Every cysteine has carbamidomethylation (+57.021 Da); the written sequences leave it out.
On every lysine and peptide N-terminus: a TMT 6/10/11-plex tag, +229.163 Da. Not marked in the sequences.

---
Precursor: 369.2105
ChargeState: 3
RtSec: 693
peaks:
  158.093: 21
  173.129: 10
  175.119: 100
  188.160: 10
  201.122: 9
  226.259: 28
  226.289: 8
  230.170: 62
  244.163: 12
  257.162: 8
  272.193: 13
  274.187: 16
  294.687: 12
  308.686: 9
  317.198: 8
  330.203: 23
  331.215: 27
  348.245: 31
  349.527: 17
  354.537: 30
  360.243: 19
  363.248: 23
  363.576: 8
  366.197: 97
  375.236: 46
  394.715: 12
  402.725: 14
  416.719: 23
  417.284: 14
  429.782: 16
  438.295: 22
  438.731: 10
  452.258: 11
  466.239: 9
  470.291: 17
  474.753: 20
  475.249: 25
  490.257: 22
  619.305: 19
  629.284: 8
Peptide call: TREDTVR
Conf.: firm, 99%
Elemental formula: C42[13C]4H81N14[15N]O16
Mass error: +0.6 ppm
Intensity explained: 56%
Bond coverage: 6 of 6
Stretches of unproven order: none
What each peak is: 175.119: y1, 274.187: y2, 375.236: y3, 490.257: y4, 619.305: y5, 331.215: b1, 244.163: b2²⁺, 308.686: b3²⁺, 366.197: b4²⁺, 416.719: b5²⁺, 158.093: y1-NH3, 257.162: y2-NH3, 470.291: b2-NH3, 173.129: internal TV-CO, 201.122: internal TV, 230.170: intact tag

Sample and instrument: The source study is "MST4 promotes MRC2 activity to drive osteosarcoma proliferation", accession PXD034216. The analysed material came from Homo sapiens. Recorded for this sample: strain: SaOS-2; material: osteosarcoma cells; tmt mix: MST4 overexpression and empty vector control, three replicates each. The sample was digested using trypsin. Data were collected with HCD fragmentation on Orbitrap Fusion.